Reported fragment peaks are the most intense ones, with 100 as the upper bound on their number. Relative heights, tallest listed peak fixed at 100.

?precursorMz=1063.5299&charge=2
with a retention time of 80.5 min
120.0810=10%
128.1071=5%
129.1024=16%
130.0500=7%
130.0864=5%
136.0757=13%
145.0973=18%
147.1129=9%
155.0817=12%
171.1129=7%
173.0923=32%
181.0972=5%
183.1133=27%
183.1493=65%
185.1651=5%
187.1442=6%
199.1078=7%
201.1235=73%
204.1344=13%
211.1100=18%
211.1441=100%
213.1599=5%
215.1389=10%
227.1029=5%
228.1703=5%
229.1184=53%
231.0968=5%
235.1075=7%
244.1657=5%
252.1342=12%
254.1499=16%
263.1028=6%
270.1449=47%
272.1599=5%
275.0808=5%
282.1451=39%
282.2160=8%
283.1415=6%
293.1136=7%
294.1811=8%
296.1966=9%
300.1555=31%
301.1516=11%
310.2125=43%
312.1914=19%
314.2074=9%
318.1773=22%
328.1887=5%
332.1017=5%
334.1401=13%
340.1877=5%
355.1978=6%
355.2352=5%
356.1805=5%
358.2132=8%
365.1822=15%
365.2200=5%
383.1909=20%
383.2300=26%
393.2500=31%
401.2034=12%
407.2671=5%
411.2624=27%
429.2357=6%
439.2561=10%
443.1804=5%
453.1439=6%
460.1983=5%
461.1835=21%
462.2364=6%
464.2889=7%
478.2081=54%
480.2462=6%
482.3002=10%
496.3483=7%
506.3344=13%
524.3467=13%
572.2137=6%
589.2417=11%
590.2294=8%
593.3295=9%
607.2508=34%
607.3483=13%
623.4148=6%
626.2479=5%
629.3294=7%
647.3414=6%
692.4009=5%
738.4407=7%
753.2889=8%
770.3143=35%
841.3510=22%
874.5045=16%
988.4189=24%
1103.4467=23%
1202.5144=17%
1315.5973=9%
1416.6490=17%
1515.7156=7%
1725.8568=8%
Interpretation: EVATPLVTLVDFAYEC[Carbamidomethyl]NGK
Posterior probability: 99%
Alternative assignments: nothing close
Chemical formula: C95H148N22O31S
Calculated mass: 2125.0402 Da
Error: +2.4 ppm
Matched intensity: 81%
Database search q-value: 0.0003
From protein: TldD/PmbA family protein (TDE_1293, Q73N62)
Neutral mass: 2125.045 Da
Interpreted peaks:
120.08,imm(F)
129.10,y1-H2O
130.09,y1-NH3
136.08,imm(Y)
145.10,AT-CO internal
147.11,y1
155.08,AT-H2O internal
171.11,VA internal
173.09,AT internal
181.10,TP-H2O internal
183.15,PL-CO internal
185.17,LV-CO internal
187.14,TL-CO internal
199.11,TP internal
201.12,a2
204.13,y2
211.11,b2-H2O
211.14,PL internal
213.16,LV internal
215.14,TL internal
229.12,b2
235.11,AY internal
252.13,ATP-H2O internal
263.10,DF internal
270.14,ATP internal
272.16,a3
275.08,C[Carbamidomethyl]N internal
282.15,b3-H2O
293.11,YE internal
294.18,TPL-H2O internal
296.20,LVT-H2O internal
300.16,b3
301.15,y3-NH3
310.21,PLV internal
312.19,TPL internal
314.21,LVT internal
318.18,y3
328.19,LVD internal
332.10,C[Carbamidomethyl]NG internal
334.14,DFA internal
383.19,b4-H2O
383.23,ATPL internal
401.20,b4
411.26,TPLV internal
429.24,TLVD internal
453.14,YEC[Carbamidomethyl] internal
460.20,y4-H2O
461.18,y4-NH3
478.21,y4
480.25,b5-H2O
524.35,PLVTL internal
589.24,y5-H2O
590.23,y5-NH3
593.33,b6-H2O
607.25,y5
623.41,PLVTLV internal
692.40,b7-H2O
753.29,y6-NH3
770.31,y6
841.35,y7
988.42,y8
1103.45,y9
1202.51,y10
1315.60,y11
1416.65,y12
1515.72,y13
1725.86,y15

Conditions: Source species: Treponema denticola ATCC 35405. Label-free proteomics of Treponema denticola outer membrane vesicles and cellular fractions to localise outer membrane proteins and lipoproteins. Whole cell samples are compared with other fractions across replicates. Recorded for this sample: strain: ATCC 35405. Digestion: trypsin. Instrument: Q Exactive, HCD.